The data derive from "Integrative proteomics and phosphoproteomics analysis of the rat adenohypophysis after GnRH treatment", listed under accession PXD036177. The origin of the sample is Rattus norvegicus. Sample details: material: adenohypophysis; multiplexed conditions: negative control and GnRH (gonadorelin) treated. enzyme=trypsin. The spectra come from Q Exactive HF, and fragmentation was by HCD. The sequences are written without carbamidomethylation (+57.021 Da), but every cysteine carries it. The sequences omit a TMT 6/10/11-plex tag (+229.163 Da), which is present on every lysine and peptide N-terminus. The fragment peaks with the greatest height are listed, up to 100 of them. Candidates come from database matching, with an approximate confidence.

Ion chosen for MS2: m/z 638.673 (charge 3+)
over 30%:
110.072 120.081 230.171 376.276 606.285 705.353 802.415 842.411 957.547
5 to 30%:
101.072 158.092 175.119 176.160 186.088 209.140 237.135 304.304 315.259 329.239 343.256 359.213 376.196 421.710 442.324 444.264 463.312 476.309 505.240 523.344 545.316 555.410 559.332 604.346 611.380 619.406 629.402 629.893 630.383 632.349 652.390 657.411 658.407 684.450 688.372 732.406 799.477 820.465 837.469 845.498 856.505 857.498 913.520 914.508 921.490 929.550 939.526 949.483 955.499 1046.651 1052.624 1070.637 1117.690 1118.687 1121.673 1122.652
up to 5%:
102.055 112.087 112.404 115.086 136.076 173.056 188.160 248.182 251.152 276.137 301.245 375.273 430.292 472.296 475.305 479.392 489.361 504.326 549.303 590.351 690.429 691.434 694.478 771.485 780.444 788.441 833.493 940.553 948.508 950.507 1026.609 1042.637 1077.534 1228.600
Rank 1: LSEENFQGQEFK
Assignment confidence: near certain
Lower-ranked matches: -
Formula: C80[13C]8H134N18[15N]2O27
Explained intensity: 28%
Bonds covered: 11 of 11
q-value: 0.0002
Measured neutral mass: 1912.997 Da
Ions assigned:
101.072  imm(Q)
102.055  imm(E)
120.081  imm(F)
230.171  tag ion
315.259  a1
343.256  b1
376.276  y1
430.292  b2
523.344  y2
559.332  b3
652.390  y3
688.372  b4
780.444  y4
802.415  b5
837.469  y5
921.490  a6
948.508  y6-NH3
949.483  b6
1077.534  b7